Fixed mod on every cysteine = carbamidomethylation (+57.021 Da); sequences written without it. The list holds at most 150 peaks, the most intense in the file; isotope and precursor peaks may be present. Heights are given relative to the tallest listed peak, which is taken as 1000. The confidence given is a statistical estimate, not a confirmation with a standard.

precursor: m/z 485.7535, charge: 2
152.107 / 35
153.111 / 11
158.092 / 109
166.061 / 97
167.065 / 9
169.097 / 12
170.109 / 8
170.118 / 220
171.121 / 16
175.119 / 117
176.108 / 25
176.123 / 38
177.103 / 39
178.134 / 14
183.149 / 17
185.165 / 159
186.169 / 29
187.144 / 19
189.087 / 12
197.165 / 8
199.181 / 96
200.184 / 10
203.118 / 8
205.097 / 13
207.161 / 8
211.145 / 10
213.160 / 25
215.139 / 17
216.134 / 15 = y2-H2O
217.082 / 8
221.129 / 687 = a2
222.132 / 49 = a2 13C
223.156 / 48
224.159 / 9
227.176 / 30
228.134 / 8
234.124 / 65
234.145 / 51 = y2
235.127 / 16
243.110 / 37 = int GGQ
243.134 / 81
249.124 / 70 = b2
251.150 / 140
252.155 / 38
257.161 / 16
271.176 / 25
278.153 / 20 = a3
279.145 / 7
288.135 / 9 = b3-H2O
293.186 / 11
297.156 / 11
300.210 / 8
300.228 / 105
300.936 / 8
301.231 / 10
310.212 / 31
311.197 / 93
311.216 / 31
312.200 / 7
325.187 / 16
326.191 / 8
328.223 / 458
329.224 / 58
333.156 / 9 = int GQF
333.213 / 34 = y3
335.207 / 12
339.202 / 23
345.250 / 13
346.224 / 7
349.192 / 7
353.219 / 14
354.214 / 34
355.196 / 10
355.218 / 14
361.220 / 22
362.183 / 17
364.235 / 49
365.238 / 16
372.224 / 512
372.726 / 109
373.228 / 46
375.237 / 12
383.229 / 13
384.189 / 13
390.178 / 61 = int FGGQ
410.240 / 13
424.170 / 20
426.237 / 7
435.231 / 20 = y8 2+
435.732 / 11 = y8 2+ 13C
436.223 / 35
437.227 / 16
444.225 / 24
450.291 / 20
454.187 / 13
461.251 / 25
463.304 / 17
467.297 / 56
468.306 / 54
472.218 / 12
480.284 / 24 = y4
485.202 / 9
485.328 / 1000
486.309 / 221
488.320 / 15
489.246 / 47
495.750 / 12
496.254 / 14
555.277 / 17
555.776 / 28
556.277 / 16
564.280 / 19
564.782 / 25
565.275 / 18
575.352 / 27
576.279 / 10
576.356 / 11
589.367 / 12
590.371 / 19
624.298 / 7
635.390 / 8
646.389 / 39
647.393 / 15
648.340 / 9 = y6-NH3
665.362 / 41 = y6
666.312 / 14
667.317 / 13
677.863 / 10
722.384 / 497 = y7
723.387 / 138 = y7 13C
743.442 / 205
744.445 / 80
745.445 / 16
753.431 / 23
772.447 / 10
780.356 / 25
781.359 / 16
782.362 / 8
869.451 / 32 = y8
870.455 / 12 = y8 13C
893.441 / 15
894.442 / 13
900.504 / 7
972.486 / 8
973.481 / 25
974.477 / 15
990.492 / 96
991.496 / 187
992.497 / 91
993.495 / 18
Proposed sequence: TFGGQFVSK, probability 99%
Mods: none
Molecular formula: C45H67N11O13
Calculated mass: 969.4920 Da
Matched intensity: 23%
Bond coverage: 6 of 8
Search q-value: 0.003
Neutral mass: 969.492 Da

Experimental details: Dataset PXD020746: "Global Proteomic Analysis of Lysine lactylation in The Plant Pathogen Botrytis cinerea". Proteome-wide survey of lysine lactylation in the necrotrophic plant pathogen Botrytis cinerea. Mycelial proteins from a pooled set of cultures were digested, lactylated peptides were enriched with a pan anti-lactyllysine antibody and identified by LC-MS/MS; there is no comparison between conditions. Conditions of this sample: organism: Botrytis cinerea; strain: B05.10; material: mycelium; genotype: wild type; medium: YEPD; extract: anti-lactyllysine enriched tryptic peptides. Proteins were cut into peptides with trypsin. For these measurements the instrument was Q Exactive HF and fragmentation was done by HCD.